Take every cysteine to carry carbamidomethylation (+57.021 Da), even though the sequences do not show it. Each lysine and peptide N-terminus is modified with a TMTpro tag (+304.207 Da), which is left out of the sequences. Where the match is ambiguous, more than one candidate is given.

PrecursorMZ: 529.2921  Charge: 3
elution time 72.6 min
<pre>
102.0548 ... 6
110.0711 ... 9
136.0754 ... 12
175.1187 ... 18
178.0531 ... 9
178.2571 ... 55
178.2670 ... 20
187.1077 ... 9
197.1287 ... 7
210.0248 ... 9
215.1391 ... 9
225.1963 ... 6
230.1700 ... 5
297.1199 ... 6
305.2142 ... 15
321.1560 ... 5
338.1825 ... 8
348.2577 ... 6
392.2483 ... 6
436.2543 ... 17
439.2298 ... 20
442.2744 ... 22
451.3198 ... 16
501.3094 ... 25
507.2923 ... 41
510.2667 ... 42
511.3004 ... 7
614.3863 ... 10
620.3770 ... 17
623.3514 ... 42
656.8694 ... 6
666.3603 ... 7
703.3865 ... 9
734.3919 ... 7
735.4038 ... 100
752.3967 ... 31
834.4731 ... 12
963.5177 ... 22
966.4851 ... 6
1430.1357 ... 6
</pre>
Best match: MALDVEIATYR (confidence 0.99)
Mods: only the fixed ones
Mass error: +2.4 ppm
Cleavages seen: 10 of 10
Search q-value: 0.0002
Source protein: Desmin (Des, P31001)
Assigned peaks:
m/z 175.1187: y1
m/z 338.1825: y2
m/z 439.2298: y3
m/z 510.2667: y4
m/z 623.3514: y5
m/z 752.3967: y6
m/z 966.4851: y8
m/z 436.2543: b1
m/z 507.2923: b2
m/z 620.3770: b3
m/z 735.4038: b4
m/z 834.4731: b5
m/z 963.5177: b6
m/z 321.1560: y2-NH3
m/z 102.0548: imm(E)
m/z 136.0754: imm(Y)
m/z 305.2142: tag ion

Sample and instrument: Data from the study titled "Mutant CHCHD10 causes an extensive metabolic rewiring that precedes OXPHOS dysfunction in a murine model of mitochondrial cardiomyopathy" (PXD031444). Organism: Mus musculus. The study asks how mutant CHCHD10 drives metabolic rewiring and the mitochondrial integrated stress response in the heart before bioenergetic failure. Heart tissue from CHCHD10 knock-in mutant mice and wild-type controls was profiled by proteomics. Recorded for this sample: material: heart. Protease: trypsin. Instrument and fragmentation method: Orbitrap Fusion Lumos, HCD.